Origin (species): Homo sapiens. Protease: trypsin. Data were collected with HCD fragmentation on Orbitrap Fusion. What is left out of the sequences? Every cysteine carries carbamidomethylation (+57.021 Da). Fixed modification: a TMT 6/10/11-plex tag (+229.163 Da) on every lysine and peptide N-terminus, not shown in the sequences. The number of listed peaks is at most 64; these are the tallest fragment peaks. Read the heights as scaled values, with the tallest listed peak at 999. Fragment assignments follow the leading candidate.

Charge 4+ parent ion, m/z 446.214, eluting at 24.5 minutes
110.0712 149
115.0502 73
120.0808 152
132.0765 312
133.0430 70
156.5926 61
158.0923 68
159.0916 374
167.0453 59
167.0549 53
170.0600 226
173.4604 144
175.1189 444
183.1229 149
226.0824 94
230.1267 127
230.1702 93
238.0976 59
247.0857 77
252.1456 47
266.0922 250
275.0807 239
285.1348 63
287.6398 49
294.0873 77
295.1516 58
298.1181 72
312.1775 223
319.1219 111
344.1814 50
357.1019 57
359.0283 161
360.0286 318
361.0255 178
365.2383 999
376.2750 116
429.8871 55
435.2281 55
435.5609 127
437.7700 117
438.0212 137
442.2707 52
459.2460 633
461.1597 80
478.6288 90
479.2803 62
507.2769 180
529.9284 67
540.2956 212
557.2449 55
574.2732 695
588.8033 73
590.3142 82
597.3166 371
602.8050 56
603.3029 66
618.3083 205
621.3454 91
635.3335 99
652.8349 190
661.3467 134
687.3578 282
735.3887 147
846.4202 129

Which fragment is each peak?
H immonium 110.0712; F immonium 120.0808; C(cam) immonium 133.0430; y2(2+) 156.5926; y1-NH3 158.0923; W immonium 159.0916; y1 175.1189; y3(2+) 230.1267; whole tag 230.1702; y4(2+) 287.6398; y2-NH3 295.1516; y2 312.1775; y5(2+) 344.1814; y3 459.2460; y4-NH3 557.2449; y4 574.2732; y5 687.3578

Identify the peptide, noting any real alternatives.
NCWQNYLDFHR
Confidence in the match: confident, 98%